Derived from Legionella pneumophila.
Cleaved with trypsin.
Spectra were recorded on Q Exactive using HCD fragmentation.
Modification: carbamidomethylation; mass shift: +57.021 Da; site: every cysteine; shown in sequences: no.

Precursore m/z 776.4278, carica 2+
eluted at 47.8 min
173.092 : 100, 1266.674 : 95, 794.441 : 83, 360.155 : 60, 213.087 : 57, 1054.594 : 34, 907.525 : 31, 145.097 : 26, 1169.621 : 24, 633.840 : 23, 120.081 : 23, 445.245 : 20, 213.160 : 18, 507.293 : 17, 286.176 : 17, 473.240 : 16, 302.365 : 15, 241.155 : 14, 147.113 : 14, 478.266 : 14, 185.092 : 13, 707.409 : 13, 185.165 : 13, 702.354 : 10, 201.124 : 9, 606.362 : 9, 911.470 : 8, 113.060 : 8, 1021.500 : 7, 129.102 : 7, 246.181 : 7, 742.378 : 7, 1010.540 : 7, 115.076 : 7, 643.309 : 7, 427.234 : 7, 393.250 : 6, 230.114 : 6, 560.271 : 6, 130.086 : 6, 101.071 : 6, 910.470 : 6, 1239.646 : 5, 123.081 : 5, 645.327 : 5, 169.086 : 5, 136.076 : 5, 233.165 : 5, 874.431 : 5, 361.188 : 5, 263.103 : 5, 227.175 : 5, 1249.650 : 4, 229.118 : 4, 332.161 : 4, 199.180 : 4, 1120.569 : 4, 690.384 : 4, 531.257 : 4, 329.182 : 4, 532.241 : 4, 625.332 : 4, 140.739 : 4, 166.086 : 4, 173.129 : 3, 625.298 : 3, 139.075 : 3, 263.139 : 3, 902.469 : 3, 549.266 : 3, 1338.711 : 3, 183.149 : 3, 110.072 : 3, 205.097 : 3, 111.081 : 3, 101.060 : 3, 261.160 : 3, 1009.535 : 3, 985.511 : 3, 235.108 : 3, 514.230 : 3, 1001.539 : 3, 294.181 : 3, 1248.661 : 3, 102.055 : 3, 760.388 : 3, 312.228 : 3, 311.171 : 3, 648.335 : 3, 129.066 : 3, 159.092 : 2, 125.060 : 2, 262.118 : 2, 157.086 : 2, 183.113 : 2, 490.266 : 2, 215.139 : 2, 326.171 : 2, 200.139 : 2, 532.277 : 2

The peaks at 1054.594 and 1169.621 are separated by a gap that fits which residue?
Here the gap is 115.027, a match for aspartate (D) with its residue mass of 115.027.

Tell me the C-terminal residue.
K, that is, lysine.

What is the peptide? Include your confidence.
TAIPDFISTVNFVK
Match probability: 99%

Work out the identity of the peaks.
- 147.11: y1
- 246.18: y2
- 393.25: y3
- 507.29: y4
- 606.36: y5
- 707.41: y6
- 794.44: y7
- 907.53: y8
- 1054.59: y9
- 1169.62: y10
- 1266.67: y11
- 633.84: y11++
- 690.38: y12++
- 173.09: b2
- 286.18: b3
- 645.33: b6
- 129.10: y1-H2O
- 130.09: y1-NH3
- 490.27: y4-NH3
- 1248.66: y11-H2O
- 1249.65: y11-NH3
- 625.33: y11-NH3++
- 145.10: a2
- 173.13: int(IS-CO)
- 183.11: int(IS-H2O)
- 185.09: int(PD-CO)
- 201.12: int(IS)
- 213.09: int(PD)
- 233.17: int(FI-CO)
- 235.11: int(DF-CO)
- 261.16: int(FI)
- 262.12: int(NF)
- 263.10: int(DF)
- 326.17: int(IPD)
- 360.16: int(PDF)
- 361.19: int(VNF)
- 473.24: int(IPDF)
- 560.27: int(PDFIS)
- 120.08: imm F

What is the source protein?
Type IVB secretion system protein DotA (dotA, A0AAN5SZI3), residues 228 to 241; number of other genes with the same peptide: 1.

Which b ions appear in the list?
b2, b3 and b6.

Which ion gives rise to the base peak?
m/z 173.092 corresponds to b2, i.e. the first 2 residues (TA), charge 1+.